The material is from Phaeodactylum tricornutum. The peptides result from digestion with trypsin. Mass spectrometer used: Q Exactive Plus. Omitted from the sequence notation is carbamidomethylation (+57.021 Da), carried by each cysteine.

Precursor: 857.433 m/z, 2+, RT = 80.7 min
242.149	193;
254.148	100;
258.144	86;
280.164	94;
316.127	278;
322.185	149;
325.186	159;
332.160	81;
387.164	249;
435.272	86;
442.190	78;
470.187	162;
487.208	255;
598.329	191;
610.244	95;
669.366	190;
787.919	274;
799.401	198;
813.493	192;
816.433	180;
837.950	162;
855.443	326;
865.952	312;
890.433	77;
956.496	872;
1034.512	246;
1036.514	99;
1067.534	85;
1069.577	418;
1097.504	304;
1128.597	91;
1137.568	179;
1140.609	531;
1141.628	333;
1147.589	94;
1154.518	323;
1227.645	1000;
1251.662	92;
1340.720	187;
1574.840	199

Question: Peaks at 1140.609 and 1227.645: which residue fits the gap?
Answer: Observed difference: 87.036. Matching residue: serine (S). Residue mass: 87.032.

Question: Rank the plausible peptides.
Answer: GSDNLSAITWAYIFR
Confidence: confident, 99%

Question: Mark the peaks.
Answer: 322.185 is y2 | 435.272 is y3 | 470.187 is b5-NH3 | 487.208 is b5 | 598.329 is y4 | 669.366 is y5 | 855.443 is y6 | 956.496 is y7 | 1069.577 is y8 | 1140.609 is y9 | 1227.645 is y10 | 1340.720 is y11

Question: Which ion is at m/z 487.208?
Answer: At m/z 487.208: b5, corresponding to the first 5 residues (GSDNL), charge 1+.